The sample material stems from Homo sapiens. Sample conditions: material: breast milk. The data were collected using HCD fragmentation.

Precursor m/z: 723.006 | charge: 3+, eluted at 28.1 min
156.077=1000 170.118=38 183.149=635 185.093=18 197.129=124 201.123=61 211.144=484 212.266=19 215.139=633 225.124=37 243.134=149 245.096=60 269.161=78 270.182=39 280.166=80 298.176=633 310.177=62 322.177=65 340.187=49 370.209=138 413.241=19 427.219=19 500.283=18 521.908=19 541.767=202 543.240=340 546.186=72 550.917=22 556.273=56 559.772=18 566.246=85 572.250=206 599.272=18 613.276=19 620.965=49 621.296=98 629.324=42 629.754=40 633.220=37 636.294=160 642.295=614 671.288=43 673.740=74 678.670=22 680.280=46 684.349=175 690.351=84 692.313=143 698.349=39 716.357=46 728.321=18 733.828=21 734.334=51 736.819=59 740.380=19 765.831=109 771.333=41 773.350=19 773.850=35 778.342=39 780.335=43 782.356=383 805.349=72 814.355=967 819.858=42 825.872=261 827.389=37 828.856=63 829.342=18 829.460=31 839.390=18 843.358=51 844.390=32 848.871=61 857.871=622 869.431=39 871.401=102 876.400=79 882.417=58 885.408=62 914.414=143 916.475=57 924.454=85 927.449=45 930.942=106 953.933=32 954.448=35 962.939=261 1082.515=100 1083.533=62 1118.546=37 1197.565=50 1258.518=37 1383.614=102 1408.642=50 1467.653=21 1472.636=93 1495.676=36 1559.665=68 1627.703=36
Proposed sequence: EIPLSPM[+15.9949]GEDSAPRDADTLH (high)
Modified residues: oxidation on M7
Molecular formula: C90H143N25O35S
Calculated monoisotopic mass: 2165.9899 Da
Matched intensity: 72%
Order taken from the database: E1-I2, G8-E9, S11-A12, P13-D15, A16-D17
Marked peaks:
y1 156.077
y15^2 814.355
internal IP-CO 183.149
a2 215.139
internal PLS 298.176
y16^2 857.871
y18^3 642.295
internal IP 211.144
y15-CH4SO^2 782.356
y16-CH4SO^2 825.872
y18^2 962.939
y10^2 541.767
b2 243.134
y17^2 914.414
y13^2 692.313
y3 370.209
y14^2 765.831
y18-CH4SO^2 930.942
y13 1383.614
y10 1082.515
y8 924.454
internal PLS-H2O 280.166
y2 269.161
internal PM[+15.9949]GED 546.186
y15-H2O^2 805.349
b3-H2O 322.177
internal LS 201.123
y16-H2O^2 848.871
internal PM[+15.9949] 245.096
y17-CH4SO^2 882.417
y5 556.273
b3 340.187
internal PM[+15.9949]GEDS 633.220
b2-H2O 225.124
y15 1627.703
y18-H2O^2 953.933
y14-CH4SO^2 733.828
internal SP 185.093
y11^2 599.272